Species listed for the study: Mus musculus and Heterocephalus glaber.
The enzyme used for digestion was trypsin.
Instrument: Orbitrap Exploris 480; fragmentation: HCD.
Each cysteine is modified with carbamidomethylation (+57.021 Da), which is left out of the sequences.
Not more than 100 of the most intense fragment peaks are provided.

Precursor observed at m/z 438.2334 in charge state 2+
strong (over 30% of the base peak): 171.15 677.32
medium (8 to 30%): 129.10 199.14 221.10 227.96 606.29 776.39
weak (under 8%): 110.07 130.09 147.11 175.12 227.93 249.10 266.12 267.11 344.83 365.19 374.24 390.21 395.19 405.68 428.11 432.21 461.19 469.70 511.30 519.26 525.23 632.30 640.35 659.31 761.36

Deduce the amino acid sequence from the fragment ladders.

Neutral mass 874.452 Da (precursor m/z 438.2334, 2+).

Start at 19.018 (water plus a proton) and follow the y series from the C-terminus:
y1 175.12: +156.10 = R
y3 390.21: +215.09 = a gap (could be N + T, or Q + S, in either order)
y4 519.26: +129.05 = E
y5 606.29: +87.03 = S
y6 677.32: +71.03 = A
y7 776.39: +99.07 = V
Interval from the last y ion to the full peptide (MH+): 99.07 = V

Together the steps give VVASE[215.09]R, with each open stretch written as its mass.

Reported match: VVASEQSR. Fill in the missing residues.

QS weighs 215.091, for the gap of 215.09.
Total: 874.451 Da calculated, 874.452 Da from the precursor.

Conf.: confident, 99%
Assigned peaks: 677.32 = y6+; 171.15 = a2+; 606.29 = y5+; 776.39 = y7+; 199.14 = b2+; 390.21 = y3+; 175.12 = y1+; 659.31 = y6-H2O+; 519.26 = y4+